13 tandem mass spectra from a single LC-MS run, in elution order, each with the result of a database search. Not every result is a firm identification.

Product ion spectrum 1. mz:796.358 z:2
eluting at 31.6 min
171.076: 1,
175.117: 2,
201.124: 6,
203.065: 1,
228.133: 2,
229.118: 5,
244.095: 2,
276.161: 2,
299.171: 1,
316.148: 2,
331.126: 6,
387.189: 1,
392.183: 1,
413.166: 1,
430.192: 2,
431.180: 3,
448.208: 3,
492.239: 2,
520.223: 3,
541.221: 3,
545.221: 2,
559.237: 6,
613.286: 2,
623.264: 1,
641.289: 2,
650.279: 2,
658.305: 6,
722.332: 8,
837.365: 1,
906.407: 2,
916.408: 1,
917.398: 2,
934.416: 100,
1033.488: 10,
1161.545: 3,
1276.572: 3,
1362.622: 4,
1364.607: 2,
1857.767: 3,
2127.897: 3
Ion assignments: y1 +R 175.117, y4 +SET 492.239, y6 +TE 722.332, y7 +D 837.365, y8 +P 934.416, y9 +V 1033.488, y10 +Q 1161.545, y11 +D 1276.572, b2 +DL 229.118, b3 +S 316.148, b4 +D 431.180, b5 +Q 559.237, b6 +V 658.305, y8-H2O 916.408, y8-NH3 917.398, b4-H2O 413.166, b5-H2O 541.221, b6-NH3 641.289, a2 201.124, internal SD 203.065, internal QV 228.133, internal DQ 244.095, internal SDQ 331.126, internal SDQV 430.192
Interpretation: DLSDQVPDTESETR 0.99
Mods: none
Bonds covered: 9 of 13
Precursor neutral mass: 1590.701 Da
Specificity: one end was not made by the enzyme
Order not fixed by the main ion series: D1-L2, T9-E10, S11-T13

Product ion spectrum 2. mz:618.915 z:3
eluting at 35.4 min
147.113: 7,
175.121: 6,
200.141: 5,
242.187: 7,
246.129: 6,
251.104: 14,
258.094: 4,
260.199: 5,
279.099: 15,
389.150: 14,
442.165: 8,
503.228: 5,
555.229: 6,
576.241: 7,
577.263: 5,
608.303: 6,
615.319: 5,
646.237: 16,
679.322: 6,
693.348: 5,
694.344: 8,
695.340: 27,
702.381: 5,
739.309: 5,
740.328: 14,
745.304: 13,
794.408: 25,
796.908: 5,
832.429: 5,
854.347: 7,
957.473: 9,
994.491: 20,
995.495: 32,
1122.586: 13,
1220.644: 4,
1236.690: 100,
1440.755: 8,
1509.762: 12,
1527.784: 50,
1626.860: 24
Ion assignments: y1 +K 147.113, y4 +DWE 577.263, y5 +Y 740.328, b5 576.241, b6 +Y 739.309, y6-NH3^2 442.165
Interpretation: K[Methyl]ESC[Carbamidomethyl]GYDTC[Carbamidomethyl]YDWEK 0.30; alternatively KE[Methyl]SC[Carbamidomethyl]GYDTC[Carbamidomethyl]YDWEK 0.05
Precursor neutral mass: 1853.723 Da

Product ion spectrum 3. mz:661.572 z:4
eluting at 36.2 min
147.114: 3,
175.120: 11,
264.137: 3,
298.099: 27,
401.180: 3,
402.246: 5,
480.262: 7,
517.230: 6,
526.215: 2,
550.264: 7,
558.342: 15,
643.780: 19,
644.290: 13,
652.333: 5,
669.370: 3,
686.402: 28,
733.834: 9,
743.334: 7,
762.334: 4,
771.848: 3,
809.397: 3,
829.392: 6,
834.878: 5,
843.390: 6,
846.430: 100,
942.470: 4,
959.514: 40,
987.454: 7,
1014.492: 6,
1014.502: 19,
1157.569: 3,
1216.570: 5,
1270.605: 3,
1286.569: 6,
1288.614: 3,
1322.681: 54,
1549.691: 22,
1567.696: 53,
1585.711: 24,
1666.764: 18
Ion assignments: y1 +R 175.120, y3 +NL 402.246, y4 +K[Formyl] 558.342, y5 +Q 686.402, y6 +C[Carbamidomethyl] 846.430, y7 +I 959.514, y7^2 480.262, b2 +C[Carbamidomethyl]H 298.099, b6 743.334, b11 1286.569, b11^2 643.780, b14 +PTT 1585.711, y5-NH3 669.370, y6-NH3 829.392, y16-NH3^2 942.470, b13-H2O^2 733.834, b14-H2O 1567.696, b15-H2O 1666.764
Interpretation: C[Carbamidomethyl]HPGYKPTTDEPTTVIC[Carbamidomethyl]QK[Formyl]NLR 0.40
Precursor neutral mass: 2642.259 Da

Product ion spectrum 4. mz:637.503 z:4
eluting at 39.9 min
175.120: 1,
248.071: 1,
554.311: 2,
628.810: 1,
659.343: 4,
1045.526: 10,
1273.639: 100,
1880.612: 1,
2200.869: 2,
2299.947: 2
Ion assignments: y1 +R 175.120, y4 +EHL 554.311, y18 2200.869, y19 +V 2299.947, b2 +SC[Carbamidomethyl] 248.071, b16 1880.612
Interpretation: SC[Carbamidomethyl]VGETTESTQC[Carbamidomethyl]EDEELEHLR, carrying a calcium ion in place of two protons (+37.947 Da) at an undetermined site 0.40
Precursor neutral mass: 2545.983 Da

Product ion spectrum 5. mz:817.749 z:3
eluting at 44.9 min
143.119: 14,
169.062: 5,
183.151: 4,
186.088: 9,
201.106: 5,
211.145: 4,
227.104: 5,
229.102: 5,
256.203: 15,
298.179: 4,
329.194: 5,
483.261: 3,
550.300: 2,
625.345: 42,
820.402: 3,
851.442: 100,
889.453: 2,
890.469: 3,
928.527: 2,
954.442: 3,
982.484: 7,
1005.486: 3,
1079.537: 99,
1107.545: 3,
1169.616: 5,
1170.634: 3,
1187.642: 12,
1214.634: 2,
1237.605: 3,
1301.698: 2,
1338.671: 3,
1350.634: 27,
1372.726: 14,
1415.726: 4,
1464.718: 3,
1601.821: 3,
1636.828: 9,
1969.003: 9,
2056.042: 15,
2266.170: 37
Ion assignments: y3 +PGR 329.194, y6 +PQA 625.345, y8 +PE 851.442, y9 +M 982.484, y10 +P 1079.537, y12 +SA 1237.605, y13 +T 1338.671, y18 1969.003, y19 +S 2056.042, y21 +PL 2266.170, b2 +GQ 186.088, b5 +PLS 483.261, b11 1214.634, b12 +S 1301.698, b13 +A 1372.726, b2-NH3 169.062, internal PL-CO 183.151, internal PM-CO 201.106, internal PL 211.145, internal PE 227.104, internal PM 229.102, internal PLS 298.179
Interpretation: GQPLSPEK[Methyl]YVTSAPMPEPQAPGR 0.70; alternatively GQPLSPE[Methyl]KYVTSAPMPEPQAPGR 0.15
Precursor neutral mass: 2450.225 Da

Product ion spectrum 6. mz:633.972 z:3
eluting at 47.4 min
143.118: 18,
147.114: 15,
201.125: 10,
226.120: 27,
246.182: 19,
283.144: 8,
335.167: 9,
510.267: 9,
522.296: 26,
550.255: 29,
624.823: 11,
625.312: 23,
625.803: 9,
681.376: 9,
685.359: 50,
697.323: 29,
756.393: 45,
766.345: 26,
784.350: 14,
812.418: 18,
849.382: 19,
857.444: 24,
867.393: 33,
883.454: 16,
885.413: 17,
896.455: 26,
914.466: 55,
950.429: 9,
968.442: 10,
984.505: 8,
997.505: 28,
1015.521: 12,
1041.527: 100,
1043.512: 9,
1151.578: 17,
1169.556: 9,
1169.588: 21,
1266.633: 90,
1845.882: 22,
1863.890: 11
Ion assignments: y1 +K 147.114, y2 +V 246.182, y4 +FE 522.296, y5 +Y 685.359, y6 +A 756.393, y7 +T 857.444, y8 +G 914.466, y9 +T 1015.521, b4 550.255, b5 +F 697.323, b6 +S 784.350, y8-H2O 896.455, y9-H2O 997.505, b6-H2O 766.345, b7-H2O 867.393, b8-H2O 968.442
Interpretation: YK[Methyl]EDFSTTGTAYFEVK 0.65; alternatively YKE[Methyl]DFSTTGTAYFEVK 0.10; alternatively YKED[Methyl]FSTTGTAYFEVK 0.10
Precursor neutral mass: 1898.894 Da

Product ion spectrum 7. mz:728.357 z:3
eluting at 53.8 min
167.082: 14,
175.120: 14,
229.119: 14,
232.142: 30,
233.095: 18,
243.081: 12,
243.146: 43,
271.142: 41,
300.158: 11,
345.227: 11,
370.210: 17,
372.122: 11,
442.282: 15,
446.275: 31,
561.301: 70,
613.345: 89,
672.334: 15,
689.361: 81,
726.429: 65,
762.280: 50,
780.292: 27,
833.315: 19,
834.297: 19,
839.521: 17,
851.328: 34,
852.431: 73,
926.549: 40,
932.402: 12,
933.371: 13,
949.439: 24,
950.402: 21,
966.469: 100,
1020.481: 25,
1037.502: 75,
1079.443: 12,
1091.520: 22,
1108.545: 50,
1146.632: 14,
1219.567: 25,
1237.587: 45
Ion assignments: y1 +R 175.120, y3 +VA 345.227, y4 +P 442.282, y6 +GN 613.345, y7 +I 726.429, y8 +L 839.521, y9 +S 926.549, y11 +GY 1146.632, b2 +[Carbamidomethyl]-NV 271.142, b3 +V 370.210, a2 243.146
Interpretation: [Carbamidomethyl]-NVVYTC[Carbamidomethyl]NEGYSLIGNPVAR 0.70
Precursor neutral mass: 2182.049 Da

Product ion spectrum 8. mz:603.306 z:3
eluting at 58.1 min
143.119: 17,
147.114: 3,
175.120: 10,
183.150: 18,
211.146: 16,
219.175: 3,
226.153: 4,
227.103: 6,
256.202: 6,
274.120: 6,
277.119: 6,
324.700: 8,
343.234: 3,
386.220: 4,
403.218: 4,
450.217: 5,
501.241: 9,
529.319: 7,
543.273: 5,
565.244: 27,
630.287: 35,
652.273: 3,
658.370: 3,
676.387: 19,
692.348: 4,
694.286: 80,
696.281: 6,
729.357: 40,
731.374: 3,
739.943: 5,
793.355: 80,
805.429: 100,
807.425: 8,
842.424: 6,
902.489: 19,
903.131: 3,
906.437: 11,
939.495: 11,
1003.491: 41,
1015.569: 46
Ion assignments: y1 +R 175.120, y3 +M[Oxidation]Q 450.217, y4 +D 565.244, y5 +E 694.286, y6 +V 793.355, y7 +L 906.437, y8 +P 1003.491, b2 +LK[Methyl] 256.202, b3 +S 343.234, b4 +W 529.319, b5 +F 676.387, b6 +E 805.429, b6^2 403.218, b7 +P 902.489, b8 +L 1015.569, y3-CH4SO 386.220, y4-CH4SO 501.241, y4-H2O^2 274.120, y5-CH4SO 630.287, y6-CH4SO 729.357, y8-CH4SO 939.495, b5-H2O 658.370, internal PL-CO 183.150, internal PL 211.146, internal EP 227.103, internal FE 277.119
Interpretation: LK[Methyl]SWFEPLVEDM[Oxidation]QR 0.85
Mods: methylation on K2 and oxidation on M12
Bonds covered: 11 of 13
Precursor neutral mass: 1806.896 Da
Order not fixed by the main ion series: L1-K2, M12-Q13

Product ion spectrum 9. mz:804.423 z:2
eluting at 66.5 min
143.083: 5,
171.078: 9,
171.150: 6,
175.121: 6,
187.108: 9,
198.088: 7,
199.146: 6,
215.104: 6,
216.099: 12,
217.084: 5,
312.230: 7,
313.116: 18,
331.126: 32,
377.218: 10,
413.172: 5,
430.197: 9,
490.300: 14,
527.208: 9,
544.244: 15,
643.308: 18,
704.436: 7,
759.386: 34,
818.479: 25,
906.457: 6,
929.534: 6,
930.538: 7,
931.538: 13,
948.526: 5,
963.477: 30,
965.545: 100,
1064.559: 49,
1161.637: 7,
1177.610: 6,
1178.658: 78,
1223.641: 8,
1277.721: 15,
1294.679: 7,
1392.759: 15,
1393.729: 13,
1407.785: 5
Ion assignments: y1 +R 175.121, y3 +TT 377.218, y4 +L 490.300, y6 +TI 704.436, y7 +N 818.479, y8 +F 965.545, y10 +NV 1178.658, y11 +V 1277.721, y12 +D 1392.759, b2 +[Carbamidomethyl]-GT 216.099, b3 +D 331.126, b4 +V 430.197, b5 +N 544.244, b6 +V 643.308, y8-NH3 948.526, y10-NH3 1161.637, b2-H2O 198.088, b3-H2O 313.116, b5-NH3 527.208, internal DV-CO 187.108, internal DV 215.104, internal TD 217.084
Interpretation: [Carbamidomethyl]-GTDVNVFNTILTTR 0.70
Precursor neutral mass: 1606.831 Da

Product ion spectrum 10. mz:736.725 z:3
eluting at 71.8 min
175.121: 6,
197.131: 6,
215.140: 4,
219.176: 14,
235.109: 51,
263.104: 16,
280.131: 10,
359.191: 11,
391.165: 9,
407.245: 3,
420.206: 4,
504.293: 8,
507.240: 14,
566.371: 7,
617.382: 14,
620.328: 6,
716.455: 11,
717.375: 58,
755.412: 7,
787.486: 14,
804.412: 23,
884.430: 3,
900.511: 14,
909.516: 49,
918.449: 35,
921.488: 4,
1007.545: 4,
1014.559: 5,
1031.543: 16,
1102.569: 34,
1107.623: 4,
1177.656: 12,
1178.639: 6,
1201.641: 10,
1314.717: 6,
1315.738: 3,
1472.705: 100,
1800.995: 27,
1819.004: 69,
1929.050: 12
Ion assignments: y1 +R 175.121, y4 +GGM 420.206, y5 +S 507.240, y6 +L 620.328, y7 +P 717.375, y7^2 359.191, y8 +S 804.412, y9 +N 918.449, y10 +L 1031.543, y11 +A 1102.569, y12 +V 1201.641, y13 +L 1314.717, y17^2 909.516, b2 +DF 263.104, b3 +Q 391.165, b8 1007.545, b10 +VA 1177.656, y17-NH3 1800.995, y17-H2O^2 900.511, y18-NH3 1929.050, a2 235.109, internal PV 197.131, internal VLH[Carbamidomethyl] 407.245, internal PVLH[Carbamidomethyl]L 617.382, internal PVLH[Carbamidomethyl]LV 716.455
Interpretation: DFQPVLH[Carbamidomethyl]LVALNSPLSGGMR 0.70
Precursor neutral mass: 2207.153 Da

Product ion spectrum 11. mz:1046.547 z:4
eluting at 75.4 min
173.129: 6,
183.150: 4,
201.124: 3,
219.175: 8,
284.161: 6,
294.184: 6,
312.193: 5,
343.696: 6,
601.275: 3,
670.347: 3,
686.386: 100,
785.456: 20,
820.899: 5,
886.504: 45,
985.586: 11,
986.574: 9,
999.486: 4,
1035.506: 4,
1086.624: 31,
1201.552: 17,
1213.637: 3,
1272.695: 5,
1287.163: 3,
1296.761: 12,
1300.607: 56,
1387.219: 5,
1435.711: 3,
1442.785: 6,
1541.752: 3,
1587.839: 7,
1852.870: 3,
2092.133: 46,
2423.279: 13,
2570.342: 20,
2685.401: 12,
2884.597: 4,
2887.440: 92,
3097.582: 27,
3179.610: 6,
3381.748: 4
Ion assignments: y6 686.386, y6^2 343.696, y7 +V 785.456, y8 +T 886.504, y9 +V 985.586, y10 +T 1086.624, y12 +PI 1296.761, b2 +VT 201.124, b10 999.486, b12 +SD 1201.552, b12^2 601.275, b13 +V 1300.607, b17^2 820.899, b24 2423.279, b25 +F 2570.342, b26 +D 2685.401, b28 +SD 2887.440, b30 +PI 3097.582, b3-H2O 284.161, b19-H2O 1852.870, b28-NH3^2 1435.711, b33-NH3 3381.748, a2 173.129, internal PIT-H2O 294.184, internal PIT 312.193
Interpretation: VTTVASHTSDSDVPSGVTEVVVK[Methyl]LFDSDPITVTVPVEVSR 0.30
Precursor neutral mass: 4182.159 Da

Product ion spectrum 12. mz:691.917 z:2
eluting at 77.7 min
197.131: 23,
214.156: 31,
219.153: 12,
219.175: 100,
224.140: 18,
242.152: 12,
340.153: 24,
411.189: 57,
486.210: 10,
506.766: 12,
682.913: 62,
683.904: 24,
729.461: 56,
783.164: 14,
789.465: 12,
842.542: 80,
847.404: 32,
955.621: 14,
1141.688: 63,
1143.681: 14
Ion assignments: y6 729.461, y7 +L 842.542, y8 +L 955.621, y10 +DA 1141.688, b2 +QL 242.152, b2-H2O 224.140, b3-NH3 340.153, b4-NH3 411.189, a2 214.156, parent-H2O^2 682.913
Interpretation: QLDALLEALK[Formyl]LK 0.35
Precursor neutral mass: 1381.819 Da

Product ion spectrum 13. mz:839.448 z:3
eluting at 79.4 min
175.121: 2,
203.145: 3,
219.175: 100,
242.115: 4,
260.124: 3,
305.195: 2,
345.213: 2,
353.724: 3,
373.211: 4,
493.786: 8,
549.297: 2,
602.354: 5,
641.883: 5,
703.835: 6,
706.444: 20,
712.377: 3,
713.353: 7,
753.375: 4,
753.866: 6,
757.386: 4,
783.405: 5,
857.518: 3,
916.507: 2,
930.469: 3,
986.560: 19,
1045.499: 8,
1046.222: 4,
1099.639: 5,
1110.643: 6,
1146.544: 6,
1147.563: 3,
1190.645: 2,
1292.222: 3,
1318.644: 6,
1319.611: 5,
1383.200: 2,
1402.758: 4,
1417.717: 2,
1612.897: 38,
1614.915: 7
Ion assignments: y1 +R 175.121, y5 549.297, y6 +Y 712.377, y7 +A 783.405, y8 +F 930.469, y9 +D 1045.499, y10 +T 1146.544, y12 +TA 1318.644, y13 +V 1417.717, b7 857.518, b8 +E 986.560, b8^2 493.786, b9 +L 1099.639, y14-NH3^2 757.386, b11-NH3^2 641.883, internal VTAT 373.211
Interpretation: VK[Methyl]VE[Methyl]PLYELVTATDFAYSSTVR 0.80
Precursor neutral mass: 2515.322 Da

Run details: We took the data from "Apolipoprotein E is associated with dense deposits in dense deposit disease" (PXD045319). Origin (species): Homo sapiens. The protein sample was treated with trypsin for digestion.